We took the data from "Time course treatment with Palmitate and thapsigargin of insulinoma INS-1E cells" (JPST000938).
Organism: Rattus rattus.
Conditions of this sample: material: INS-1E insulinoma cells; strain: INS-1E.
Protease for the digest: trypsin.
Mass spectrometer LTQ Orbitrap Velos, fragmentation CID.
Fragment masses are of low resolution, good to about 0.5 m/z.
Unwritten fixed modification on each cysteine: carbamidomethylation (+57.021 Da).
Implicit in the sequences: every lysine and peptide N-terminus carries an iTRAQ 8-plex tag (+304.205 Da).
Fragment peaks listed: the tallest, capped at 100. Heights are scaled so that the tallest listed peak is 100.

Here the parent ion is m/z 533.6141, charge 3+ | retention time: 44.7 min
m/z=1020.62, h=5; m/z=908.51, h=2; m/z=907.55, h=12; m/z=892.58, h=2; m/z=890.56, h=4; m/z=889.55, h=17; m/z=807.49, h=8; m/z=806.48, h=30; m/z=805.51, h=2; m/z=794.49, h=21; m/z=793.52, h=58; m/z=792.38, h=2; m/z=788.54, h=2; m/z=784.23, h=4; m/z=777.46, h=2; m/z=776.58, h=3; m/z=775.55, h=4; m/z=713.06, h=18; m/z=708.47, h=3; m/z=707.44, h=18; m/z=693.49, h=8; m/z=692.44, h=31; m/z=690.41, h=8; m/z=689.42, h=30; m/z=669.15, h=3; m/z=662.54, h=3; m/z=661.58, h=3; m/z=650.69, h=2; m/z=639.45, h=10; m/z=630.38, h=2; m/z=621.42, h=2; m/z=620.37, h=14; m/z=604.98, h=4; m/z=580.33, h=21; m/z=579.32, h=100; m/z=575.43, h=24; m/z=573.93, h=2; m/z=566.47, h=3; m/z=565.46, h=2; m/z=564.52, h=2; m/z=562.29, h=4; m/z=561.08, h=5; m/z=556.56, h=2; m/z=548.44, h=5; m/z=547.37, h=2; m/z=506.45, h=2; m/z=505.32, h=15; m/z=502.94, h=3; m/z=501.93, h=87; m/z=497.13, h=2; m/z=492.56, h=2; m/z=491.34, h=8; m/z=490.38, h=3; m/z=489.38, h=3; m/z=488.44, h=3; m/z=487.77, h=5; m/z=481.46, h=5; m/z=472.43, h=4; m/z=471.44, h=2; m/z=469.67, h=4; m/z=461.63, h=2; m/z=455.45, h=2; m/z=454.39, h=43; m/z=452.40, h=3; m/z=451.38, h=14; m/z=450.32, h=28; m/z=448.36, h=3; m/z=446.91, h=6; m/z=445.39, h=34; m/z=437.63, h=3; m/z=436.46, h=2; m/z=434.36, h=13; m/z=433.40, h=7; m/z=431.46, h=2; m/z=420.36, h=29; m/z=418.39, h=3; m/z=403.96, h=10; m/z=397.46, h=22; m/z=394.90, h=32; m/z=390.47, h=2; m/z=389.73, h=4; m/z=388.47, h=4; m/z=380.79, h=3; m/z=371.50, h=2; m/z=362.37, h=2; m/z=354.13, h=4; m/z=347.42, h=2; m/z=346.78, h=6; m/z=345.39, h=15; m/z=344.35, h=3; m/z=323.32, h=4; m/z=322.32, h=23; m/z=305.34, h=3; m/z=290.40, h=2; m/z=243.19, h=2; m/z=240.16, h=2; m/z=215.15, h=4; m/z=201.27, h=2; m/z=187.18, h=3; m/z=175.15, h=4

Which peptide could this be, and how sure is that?
GEESVTLEQFR - 0.99

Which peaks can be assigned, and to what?
y1	175.15
y2	322.32
y3	450.32
y4	579.32
y5	692.44
y5^2	346.78
y6	793.52
y6^2	397.46
y7	892.58
y7^2	446.91
y8^2	490.38
b1	362.37
b2	491.34
b3	620.37
b4	707.44
b5	806.48
b5^2	403.96
b6	907.55
b6^2	454.39
b7	1020.62
b8^2	575.43
b9^2	639.45
b10^2	713.06
b4-H2O	689.42
b5-H2O^2	394.90
b6-H2O	889.55
b6-H2O^2	445.39
b7-H2O^2	501.93
y4 M+1	580.33
b3 M+1	621.42
b4-H2O M+1	690.41
y5 M+1	693.49
b4 M+1	708.47
y6 M+1	794.49
b5 M+1	807.49
b6-H2O M+1	890.56
b6 M+1	908.51

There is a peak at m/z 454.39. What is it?
That's b6^2 at m/z 454.39, in other words the first 6 residues (GEESVT), charge 2+.